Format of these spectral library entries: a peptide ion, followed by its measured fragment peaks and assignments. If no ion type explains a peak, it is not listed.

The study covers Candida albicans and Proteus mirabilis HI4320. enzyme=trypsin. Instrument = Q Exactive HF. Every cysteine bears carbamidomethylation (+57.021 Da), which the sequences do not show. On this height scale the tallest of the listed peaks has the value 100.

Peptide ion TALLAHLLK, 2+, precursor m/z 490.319
129.102 / 29 "y1-H2O"
130.086 / 19 "y1-NH3"
145.097 / 100 "a2"
147.112 / 19 "y1"
173.092 / 54 "b2"
304.177 / 11 "b6(2+)"
373.280 / 13 "y3"
510.343 / 18 "y4"
581.377 / 23 "y5"
694.460 / 21 "y6"
807.552 / 12 "y7"
How sure: firm